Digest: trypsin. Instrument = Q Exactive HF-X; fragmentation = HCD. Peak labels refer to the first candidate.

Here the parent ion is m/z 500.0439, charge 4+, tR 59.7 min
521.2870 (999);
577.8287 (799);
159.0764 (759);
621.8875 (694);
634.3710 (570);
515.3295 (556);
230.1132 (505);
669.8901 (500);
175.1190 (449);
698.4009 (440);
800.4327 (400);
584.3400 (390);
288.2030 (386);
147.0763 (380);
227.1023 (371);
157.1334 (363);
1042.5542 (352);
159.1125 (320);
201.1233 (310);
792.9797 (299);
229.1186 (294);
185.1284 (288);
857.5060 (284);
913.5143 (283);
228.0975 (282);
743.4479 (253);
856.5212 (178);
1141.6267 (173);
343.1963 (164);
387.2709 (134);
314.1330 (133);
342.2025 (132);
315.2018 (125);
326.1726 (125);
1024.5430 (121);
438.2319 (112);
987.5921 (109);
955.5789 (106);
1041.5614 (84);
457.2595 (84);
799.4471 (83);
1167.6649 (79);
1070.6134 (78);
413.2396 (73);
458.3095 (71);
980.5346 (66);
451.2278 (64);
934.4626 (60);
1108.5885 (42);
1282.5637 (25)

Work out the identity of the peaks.
159.1125 (a2); 175.1190 (y1); 314.1330 (internal SPE); 326.1726 (internal PEV); 343.1963 (internal VKD); 387.2709 (y3); 458.3095 (y4); 515.3295 (y5); 621.8875 (y11++); 743.4479 (y13++); 792.9797 (y14++); 857.5060 (y15++); 987.5921 (y9)

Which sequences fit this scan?
VSPEVKDVRPYIVGAIVR
Conf.: 0.99
Probably co-isolated: SSAIVEIFSKYQK (3+, m/z 500.61): 438.2319 (y3); 800.4327 (y6); 913.5143 (y7); 1042.5542 (y8); 1141.6267 (y9)